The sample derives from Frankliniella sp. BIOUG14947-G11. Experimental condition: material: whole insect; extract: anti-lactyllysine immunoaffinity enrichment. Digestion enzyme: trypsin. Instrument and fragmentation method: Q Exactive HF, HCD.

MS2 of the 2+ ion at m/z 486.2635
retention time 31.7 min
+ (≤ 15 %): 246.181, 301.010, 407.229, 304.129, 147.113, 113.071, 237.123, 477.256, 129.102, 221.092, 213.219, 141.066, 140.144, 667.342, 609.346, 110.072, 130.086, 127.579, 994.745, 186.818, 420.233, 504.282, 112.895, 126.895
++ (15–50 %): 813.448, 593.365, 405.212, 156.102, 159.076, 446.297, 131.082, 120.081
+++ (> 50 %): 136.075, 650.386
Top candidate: GTYGFK[+72.0211]VK
Confidence: good
Chemical formula: C46H70N10O13; Theoretical neutral mass: 970.5124 Da; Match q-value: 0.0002; Order not fixed by the main ion series: G1-T2
Assigned peaks: imm. Y 136.08 | y5 650.39 | y6 813.45 | y4 593.37 | internal GFK[+72.0211] 405.21 | b2 159.08 | y3 446.30 | a2 131.08 | imm. F 120.08 | y2 246.18 | y6 2+ 407.23 | b3-H2O 304.13 | y1 147.11 | prec-H2O 2+ 477.26 | y1-H2O 129.10 | internal YG 221.09 | b2-H2O 141.07 | y1-NH3 130.09 | internal GFK[+72.0211]V 504.28